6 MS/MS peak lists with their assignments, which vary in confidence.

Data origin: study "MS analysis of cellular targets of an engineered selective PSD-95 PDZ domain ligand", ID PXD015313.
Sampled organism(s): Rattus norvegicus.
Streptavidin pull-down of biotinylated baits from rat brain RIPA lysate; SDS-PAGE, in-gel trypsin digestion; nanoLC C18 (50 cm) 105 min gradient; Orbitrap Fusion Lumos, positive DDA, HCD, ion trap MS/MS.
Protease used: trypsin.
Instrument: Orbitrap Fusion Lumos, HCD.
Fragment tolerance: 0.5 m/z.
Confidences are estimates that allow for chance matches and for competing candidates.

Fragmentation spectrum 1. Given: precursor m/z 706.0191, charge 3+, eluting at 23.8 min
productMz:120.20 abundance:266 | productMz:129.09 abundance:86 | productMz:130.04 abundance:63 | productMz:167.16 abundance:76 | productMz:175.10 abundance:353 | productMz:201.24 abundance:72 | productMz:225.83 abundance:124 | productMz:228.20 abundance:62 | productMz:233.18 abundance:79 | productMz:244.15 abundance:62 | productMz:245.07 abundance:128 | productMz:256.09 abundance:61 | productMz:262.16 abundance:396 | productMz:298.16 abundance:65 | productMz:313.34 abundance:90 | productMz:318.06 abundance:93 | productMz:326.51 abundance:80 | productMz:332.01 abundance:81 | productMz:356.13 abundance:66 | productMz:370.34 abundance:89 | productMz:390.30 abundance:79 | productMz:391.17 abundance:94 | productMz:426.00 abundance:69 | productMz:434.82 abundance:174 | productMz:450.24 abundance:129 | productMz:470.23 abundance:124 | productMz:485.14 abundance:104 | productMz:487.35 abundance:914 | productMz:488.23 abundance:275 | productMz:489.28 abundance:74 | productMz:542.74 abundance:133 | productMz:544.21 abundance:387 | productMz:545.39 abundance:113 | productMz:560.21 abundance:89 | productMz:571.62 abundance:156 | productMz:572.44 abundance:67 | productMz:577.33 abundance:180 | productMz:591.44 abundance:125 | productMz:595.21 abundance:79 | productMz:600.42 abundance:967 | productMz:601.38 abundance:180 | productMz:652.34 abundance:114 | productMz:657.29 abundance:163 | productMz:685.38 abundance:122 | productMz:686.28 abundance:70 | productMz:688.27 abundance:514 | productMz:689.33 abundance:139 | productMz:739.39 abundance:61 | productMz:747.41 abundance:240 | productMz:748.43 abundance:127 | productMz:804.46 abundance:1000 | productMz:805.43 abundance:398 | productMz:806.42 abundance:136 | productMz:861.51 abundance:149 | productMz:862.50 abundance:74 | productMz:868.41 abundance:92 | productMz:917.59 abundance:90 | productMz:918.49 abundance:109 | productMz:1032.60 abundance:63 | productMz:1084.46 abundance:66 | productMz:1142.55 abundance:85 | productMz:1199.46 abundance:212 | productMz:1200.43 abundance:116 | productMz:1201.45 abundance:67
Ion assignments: y1 175.10, y3 390.30, y4 487.35, y4^2 244.15, y6 747.41, y7 804.46, y8 917.59, y9 1032.60, b2 256.09, b3 450.24, b3^2 225.83, b5 652.34, b6 739.39, b6^2 370.34, b7 868.41, b7^2 434.82, b8^2 485.14, b9 1084.46, b9^2 542.74, b10 1199.46, b11^2 657.29, b12^2 685.38, b14^3 544.21, y4-NH3 470.23, b10-H2O^2 591.44, a1 129.09, a2 228.20, y5 or b10^2 600.42, immonium F 120.20, y4 M+1 488.23, y6 M+1 748.43, y7 M+1 805.43, b10 M+1 1200.43
Top candidate: RVH[Carbamidomethyl]SDSETDDIGFIPSKR - low or [Carbamidomethyl]-RVHSDSETDDIGFIPSKR - very low
The doubt is over which residue is modified.

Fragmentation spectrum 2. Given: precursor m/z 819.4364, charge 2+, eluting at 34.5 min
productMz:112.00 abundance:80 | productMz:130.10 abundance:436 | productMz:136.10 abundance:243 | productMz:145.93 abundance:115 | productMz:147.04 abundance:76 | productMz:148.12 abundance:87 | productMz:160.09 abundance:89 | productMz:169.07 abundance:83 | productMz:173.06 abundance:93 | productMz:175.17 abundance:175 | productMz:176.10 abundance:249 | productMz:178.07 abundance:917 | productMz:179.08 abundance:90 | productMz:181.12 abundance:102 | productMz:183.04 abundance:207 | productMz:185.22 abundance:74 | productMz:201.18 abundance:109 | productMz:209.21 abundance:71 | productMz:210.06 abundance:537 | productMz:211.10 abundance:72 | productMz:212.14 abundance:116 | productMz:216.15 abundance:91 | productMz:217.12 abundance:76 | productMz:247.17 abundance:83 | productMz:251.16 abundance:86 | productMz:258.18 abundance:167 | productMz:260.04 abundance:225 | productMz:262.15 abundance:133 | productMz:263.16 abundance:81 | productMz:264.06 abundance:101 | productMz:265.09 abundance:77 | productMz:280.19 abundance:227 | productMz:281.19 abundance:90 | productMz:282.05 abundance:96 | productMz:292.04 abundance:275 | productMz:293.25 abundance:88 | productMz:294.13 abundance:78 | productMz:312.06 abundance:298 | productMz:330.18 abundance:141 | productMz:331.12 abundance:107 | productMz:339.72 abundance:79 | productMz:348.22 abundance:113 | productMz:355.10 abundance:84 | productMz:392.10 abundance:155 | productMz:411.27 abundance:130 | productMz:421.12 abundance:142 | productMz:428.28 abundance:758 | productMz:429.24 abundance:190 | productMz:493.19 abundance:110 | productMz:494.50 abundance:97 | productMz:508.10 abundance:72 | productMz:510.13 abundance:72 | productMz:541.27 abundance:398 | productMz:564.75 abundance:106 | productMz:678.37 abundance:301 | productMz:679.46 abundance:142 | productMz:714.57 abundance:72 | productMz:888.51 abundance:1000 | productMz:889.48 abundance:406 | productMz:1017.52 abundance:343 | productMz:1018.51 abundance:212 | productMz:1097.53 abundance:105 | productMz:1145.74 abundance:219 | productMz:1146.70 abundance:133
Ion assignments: y1 175.17, y4 428.28, y5 541.27, y6 678.37, y8 888.51, y9 1017.52, y10 1145.74, b2 201.18, b3 330.18, b4 493.19, b9 1097.53, y4-NH3 411.27, b2-H2O 183.04, b3-H2O 312.06, a2 173.06, immonium Y 136.10, y4 M+1 429.24, y6 M+1 679.46, y8 M+1 889.48, y9 M+1 1018.51, y10 M+1 1146.70
Top candidate: LSQ[Deamidated]YQEPIHLPGVR - very high

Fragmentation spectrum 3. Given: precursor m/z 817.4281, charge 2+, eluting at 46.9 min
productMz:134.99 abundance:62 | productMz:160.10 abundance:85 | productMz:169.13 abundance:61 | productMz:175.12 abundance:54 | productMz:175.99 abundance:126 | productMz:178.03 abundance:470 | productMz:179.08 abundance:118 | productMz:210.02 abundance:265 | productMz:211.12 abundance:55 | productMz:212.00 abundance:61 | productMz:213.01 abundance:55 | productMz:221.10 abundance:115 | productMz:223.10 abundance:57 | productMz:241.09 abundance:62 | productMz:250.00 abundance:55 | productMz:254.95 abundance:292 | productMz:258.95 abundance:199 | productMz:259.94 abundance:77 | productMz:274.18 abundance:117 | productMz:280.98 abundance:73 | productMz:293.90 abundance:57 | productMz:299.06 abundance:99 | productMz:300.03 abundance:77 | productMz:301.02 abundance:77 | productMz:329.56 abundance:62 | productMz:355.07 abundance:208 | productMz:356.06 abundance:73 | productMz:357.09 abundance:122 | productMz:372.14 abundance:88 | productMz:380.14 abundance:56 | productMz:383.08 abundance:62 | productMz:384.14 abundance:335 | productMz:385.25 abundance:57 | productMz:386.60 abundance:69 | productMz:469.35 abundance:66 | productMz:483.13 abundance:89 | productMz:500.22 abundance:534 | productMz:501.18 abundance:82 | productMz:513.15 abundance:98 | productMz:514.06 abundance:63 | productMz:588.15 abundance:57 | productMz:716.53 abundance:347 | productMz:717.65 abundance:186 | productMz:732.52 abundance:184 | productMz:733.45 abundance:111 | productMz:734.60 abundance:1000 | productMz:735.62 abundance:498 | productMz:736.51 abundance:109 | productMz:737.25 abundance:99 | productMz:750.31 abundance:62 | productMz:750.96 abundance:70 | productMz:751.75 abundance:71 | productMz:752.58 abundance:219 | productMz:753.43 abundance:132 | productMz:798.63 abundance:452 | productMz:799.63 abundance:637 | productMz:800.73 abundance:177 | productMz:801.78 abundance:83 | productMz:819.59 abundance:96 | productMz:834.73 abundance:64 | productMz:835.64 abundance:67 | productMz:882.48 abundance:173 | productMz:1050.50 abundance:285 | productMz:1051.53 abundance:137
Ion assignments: y1 175.12, y2 274.18, y4 500.22, y8 882.48, y10 1050.50, b3 384.14, b4 513.15, y4-NH3 483.13, y4 M+1 501.18, y10 M+1 1051.53
Top candidate: [Formyl]-IIEEAPAPGIDPEVR - high

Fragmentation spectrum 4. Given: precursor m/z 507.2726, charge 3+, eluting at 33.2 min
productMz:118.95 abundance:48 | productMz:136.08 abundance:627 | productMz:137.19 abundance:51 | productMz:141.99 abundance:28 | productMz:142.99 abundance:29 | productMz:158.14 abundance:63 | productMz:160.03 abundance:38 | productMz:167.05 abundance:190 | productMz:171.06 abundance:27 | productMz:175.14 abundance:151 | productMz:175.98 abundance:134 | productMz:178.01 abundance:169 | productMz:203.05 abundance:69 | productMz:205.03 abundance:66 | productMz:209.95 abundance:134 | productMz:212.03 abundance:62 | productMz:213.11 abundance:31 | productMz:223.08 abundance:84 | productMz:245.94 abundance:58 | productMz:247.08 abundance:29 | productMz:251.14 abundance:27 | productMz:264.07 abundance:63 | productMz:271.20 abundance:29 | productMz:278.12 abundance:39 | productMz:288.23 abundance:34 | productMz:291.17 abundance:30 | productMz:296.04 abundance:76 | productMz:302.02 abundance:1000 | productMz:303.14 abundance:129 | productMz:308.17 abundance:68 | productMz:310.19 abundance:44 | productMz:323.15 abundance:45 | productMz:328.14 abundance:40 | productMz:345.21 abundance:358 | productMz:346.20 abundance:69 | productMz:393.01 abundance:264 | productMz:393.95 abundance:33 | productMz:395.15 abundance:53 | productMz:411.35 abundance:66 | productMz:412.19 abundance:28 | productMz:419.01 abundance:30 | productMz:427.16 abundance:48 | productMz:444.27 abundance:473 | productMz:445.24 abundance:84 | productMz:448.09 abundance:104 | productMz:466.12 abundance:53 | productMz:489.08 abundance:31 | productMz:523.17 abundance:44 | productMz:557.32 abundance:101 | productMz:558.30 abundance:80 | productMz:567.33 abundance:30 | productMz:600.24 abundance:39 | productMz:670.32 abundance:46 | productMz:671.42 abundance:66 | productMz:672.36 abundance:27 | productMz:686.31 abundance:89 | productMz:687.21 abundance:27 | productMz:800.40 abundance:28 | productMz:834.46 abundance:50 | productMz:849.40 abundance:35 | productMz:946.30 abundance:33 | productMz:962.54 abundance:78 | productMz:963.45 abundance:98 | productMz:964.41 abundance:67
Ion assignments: y1 175.14, y2 288.23, y3 345.21, y4 444.27, y5 557.32, y6 671.42, y7 834.46, y8 962.54, b2 308.17, b5 686.31, b6 849.40, b7 963.45, y1-NH3 158.14, y2-NH3 271.20, immonium Y 136.08, y4 M+1 445.24, y6 M+1 672.36, b5 M+1 687.21, b7 M+1 964.41
Top candidate: [Carbamidomethyl]-YSLHQYNIVGLR - low or YSLH[Carbamidomethyl]QYNIVGLR - very low
The doubt is over which residue is modified.

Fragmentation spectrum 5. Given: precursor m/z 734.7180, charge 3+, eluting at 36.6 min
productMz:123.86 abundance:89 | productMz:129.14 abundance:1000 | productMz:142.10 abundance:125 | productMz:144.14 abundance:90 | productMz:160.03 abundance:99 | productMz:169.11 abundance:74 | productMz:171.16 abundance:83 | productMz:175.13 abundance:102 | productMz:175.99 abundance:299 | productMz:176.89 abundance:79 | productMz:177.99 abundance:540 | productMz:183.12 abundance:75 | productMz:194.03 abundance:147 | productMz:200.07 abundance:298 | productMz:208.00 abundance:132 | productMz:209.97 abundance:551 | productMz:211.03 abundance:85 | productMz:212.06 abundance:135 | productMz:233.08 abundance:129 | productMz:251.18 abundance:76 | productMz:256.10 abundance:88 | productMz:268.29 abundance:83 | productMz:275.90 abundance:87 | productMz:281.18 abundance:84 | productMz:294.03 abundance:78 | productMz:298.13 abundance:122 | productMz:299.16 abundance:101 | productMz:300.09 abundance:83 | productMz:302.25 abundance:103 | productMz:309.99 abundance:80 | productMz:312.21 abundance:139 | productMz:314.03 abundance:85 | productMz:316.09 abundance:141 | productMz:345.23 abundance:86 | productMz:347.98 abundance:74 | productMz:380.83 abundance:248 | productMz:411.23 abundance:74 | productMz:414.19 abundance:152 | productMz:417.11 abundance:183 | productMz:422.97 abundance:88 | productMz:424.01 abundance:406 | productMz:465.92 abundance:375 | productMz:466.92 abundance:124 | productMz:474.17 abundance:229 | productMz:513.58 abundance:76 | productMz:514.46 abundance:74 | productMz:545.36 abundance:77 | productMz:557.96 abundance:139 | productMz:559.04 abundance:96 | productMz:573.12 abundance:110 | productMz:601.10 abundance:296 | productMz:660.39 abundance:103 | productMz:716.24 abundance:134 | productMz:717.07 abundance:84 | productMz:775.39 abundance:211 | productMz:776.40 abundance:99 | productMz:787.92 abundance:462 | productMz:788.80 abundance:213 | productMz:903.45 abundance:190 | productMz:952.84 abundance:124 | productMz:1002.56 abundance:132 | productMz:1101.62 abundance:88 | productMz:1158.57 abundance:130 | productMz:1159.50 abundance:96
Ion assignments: y1 175.13, y3 345.23, y4 474.17, y6 660.39, y7 775.39, y8 903.45, y9 1002.56, y11 1158.57, y15^2 787.92, b2 200.07, b4 414.19, b12^2 601.10, y2-H2O 256.10, b2-NH3 183.12, b3-H2O 281.18, y10 or b11 1101.62, y7 M+1 776.40, y11 M+1 1159.50
Top candidate: AKVN[Deamidated]TIPGFDGVVKDADEAVR - high

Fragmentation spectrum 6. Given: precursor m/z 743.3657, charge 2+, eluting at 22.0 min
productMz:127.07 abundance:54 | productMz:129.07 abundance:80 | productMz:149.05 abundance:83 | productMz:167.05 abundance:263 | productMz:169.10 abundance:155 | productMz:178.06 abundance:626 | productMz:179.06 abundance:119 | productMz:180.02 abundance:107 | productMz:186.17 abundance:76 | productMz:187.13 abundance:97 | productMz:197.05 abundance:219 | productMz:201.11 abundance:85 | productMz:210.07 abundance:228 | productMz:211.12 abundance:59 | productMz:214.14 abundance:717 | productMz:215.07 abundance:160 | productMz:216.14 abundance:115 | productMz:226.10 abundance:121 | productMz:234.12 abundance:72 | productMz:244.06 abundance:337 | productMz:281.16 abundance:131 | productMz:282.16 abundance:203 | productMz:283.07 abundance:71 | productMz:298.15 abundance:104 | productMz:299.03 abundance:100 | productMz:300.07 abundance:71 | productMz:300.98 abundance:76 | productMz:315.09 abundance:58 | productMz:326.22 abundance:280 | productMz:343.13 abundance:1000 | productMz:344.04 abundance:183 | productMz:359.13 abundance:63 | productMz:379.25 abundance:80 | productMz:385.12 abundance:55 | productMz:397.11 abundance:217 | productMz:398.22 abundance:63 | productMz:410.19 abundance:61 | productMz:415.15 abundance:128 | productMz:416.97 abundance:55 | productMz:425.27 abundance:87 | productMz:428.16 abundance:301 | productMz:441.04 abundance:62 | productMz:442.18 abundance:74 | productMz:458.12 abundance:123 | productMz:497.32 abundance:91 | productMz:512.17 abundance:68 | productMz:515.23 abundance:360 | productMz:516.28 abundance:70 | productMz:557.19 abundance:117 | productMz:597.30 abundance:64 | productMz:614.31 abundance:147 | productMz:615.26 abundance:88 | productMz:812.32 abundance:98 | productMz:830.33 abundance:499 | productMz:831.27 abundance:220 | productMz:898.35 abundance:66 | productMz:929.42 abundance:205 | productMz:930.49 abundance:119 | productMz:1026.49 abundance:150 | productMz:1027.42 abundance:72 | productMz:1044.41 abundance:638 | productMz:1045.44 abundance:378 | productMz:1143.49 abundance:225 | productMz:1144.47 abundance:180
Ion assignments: y2 234.12, y3 428.16, y4 515.23, y5 614.31, y7 830.33, y8 929.42, y9 1044.41, y10 1143.49, b2 214.14, b3 343.13, b4 442.18, b5 557.19, y1-H2O 129.07, y3-H2O 410.19, y5-NH3 597.30, y7-H2O 812.32, y9-H2O 1026.49, b2-NH3 197.05, b3-NH3 326.22, b4-NH3 425.27, a2 186.17, a3 315.09, y4 M+1 516.28, y7 M+1 831.27, y8 M+1 930.49, y9 M+1 1045.44, y10 M+1 1144.47
Top candidate: VNEVDVSEVSH[Carbamidomethyl]SK - moderate